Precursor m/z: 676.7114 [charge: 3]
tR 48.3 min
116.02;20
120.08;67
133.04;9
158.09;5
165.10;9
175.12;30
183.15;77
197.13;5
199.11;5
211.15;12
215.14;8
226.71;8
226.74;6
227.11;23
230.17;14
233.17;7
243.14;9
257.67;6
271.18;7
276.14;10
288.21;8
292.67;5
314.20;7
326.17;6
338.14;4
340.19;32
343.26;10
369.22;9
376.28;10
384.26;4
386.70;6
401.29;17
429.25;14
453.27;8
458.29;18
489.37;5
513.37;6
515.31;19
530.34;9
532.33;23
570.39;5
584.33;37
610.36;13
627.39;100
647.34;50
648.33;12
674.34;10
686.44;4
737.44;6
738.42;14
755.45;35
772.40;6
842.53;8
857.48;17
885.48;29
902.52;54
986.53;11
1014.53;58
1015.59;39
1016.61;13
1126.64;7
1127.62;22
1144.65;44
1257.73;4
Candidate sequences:
* (+229.16)-LNGC(+57.02)PIELFQPEILR	0.90
Elemental formula: C89[13C]4H151N22[15N]O25S
Explained intensity: 58%
Bond coverage: 10 of 14
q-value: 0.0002
Observed mass: 2027.112 Da
Peak labels:
175.12: y1
288.21: y2
401.29: y3
530.34: y4
627.39: y5
314.20: y5 2+
755.45: y6
902.52: y7
1144.65: y9
1257.73: y10
343.26: b1
158.09: y1-NH3
271.18: y2-NH3
384.26: y3-NH3
610.36: y5-NH3
737.44: y6-H2O
738.42: y6-NH3
369.22: y6-H2O 2+
1127.62: y9-NH3
183.15: internal-PI-CO
199.11: internal-PE-CO
211.15: internal-PI
215.14: internal-IE-CO
227.11: internal-PE
243.14: internal-IE
276.14: internal-FQ
340.19: internal-PIE
453.27: internal-PIEL
120.08: imm. F
133.04: imm. C(cam)
230.17: cleaved tag

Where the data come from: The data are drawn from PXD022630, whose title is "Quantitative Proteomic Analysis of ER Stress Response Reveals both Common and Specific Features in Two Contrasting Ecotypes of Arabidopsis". The sample material stems from Arabidopsis thaliana. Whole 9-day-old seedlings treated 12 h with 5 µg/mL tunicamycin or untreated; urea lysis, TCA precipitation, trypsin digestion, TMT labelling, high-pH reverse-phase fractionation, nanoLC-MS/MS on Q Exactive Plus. Experimental condition: material: whole seedlings. The proteins underwent trypsin digestion. The peptide ions were fragmented by HCD.